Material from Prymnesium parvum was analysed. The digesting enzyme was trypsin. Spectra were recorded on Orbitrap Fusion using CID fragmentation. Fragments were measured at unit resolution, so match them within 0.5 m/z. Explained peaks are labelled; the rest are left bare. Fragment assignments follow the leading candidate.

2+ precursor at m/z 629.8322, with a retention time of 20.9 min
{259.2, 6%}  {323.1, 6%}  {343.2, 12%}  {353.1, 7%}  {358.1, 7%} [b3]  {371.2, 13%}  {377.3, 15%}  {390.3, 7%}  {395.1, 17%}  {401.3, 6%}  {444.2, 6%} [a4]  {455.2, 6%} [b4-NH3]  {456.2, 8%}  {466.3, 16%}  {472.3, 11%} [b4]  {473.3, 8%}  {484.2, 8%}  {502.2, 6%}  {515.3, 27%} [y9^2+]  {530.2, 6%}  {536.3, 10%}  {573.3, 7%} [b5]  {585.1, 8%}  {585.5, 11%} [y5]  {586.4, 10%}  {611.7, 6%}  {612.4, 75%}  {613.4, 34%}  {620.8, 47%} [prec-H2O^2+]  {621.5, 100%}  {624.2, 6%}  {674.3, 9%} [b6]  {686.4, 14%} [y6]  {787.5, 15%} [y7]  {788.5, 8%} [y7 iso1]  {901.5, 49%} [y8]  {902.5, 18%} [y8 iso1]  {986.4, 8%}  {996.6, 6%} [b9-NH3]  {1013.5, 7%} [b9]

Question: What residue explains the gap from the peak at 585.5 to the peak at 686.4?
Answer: Difference 100.9, in line with threonine (T) (residue mass 101.0).

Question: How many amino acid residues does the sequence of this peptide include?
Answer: It contains 11 residues.

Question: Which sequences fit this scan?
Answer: NDKNTTPEIVK, 0.99

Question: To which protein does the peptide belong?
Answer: Glycosyl transferase family 1 domain-containing protein (AB1Y20_005639, A0AB34J6M2), residues 174 to 184.

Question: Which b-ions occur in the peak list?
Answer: b3, b4, b5, b6 and b9.

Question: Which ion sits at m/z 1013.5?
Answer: At m/z 1013.5 the ion is b9, which denotes the first 9 residues (NDKNTTPEI), charge 1+.